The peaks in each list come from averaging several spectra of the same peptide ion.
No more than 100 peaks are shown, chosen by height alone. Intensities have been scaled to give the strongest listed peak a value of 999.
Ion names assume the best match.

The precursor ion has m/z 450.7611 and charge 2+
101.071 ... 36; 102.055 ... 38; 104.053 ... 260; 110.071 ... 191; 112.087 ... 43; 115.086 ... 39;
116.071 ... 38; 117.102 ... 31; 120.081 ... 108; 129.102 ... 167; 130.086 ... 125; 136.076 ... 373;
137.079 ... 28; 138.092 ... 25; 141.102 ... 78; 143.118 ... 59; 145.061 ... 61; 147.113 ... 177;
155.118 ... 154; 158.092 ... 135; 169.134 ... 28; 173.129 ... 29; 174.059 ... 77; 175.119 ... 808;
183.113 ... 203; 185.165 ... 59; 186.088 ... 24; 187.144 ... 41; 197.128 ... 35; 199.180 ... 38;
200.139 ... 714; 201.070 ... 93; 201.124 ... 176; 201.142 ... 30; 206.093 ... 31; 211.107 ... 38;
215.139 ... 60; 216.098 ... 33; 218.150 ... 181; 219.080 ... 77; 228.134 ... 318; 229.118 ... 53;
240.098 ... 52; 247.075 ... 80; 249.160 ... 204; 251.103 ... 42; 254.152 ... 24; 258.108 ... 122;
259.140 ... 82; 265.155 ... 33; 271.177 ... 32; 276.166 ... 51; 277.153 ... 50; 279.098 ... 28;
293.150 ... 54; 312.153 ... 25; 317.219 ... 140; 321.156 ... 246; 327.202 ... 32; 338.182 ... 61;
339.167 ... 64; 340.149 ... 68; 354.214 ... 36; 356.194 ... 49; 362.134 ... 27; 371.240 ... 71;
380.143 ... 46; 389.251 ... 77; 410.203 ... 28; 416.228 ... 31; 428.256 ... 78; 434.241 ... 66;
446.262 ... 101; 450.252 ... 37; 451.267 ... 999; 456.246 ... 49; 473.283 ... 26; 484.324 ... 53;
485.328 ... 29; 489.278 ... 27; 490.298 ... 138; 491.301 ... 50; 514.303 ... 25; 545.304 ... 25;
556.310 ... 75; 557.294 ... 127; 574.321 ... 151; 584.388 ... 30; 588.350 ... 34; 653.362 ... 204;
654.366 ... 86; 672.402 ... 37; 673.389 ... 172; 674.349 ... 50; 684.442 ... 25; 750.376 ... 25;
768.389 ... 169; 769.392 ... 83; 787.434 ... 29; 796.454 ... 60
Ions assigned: 200.139 [a2]; 228.134 [b2]; 218.150 [y2]; 147.113 [y1]; 201.124 [y2-NH3]; 673.389 [y6]; 129.102 [y1-H2O]; 574.321 [y5]; 317.219 [y3]; 557.294 [y5-NH3]; 130.086 [y1-NH3]; 446.262 [y4]; 428.256 [y4-H2O]; 456.246 [internal VQQ[+0.9840]V]; 211.107 [b2-NH3]; 101.071 [immonium Q]; 327.202 [b3]; 201.142 [a2 isotope]
Sequence: NLVQQ[+0.9840]VAK (confidence 95%)
Mods: deamidation on Q5
Molecular formula: C39H69N11O13
Calculated monoisotopic mass: 899.5076 Da
Explained intensity: 28%
Protein match: Malate dehydrogenase (mdh, P61889)
Protein positions: 100-107
Protein's organism: Escherichia coli

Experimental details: The analysed material came from Escherichia coli. Fragmentation type: HCD.